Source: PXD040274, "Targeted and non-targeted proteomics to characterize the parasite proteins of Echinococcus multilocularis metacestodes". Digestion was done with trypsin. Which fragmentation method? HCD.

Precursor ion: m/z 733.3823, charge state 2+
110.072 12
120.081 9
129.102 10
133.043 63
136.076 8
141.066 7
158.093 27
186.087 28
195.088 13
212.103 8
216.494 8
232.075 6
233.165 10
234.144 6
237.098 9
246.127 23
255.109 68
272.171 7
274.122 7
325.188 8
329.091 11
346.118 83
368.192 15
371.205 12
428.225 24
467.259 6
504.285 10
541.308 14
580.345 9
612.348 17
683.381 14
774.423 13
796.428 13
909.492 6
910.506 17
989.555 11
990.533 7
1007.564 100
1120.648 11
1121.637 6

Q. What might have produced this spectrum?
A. NAC[+57.0215]LPNLAALGHSK
Confidence: 99%

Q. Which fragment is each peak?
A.
234.144  y2
371.205  y3
428.225  y4
541.308  y5
612.348  y6
683.381  y7
910.506  y9
1007.564  y10
504.285  y10++
1120.648  y11
186.087  b2
346.118  b3
129.102  y1-H2O
989.555  y10-H2O
990.533  y10-NH3
329.091  b3-NH3
158.093  a2
195.088  int(GH)
212.103  int(PN)
232.075  int(AC[+57.0215])
246.127  int(C[+57.0215]L-CO)
274.122  int(C[+57.0215]L)
325.188  int(LPN)
467.259  int(PNLAA)
580.345  int(PNLAAL)
110.072  Imm-H
133.043  Imm-C(cam)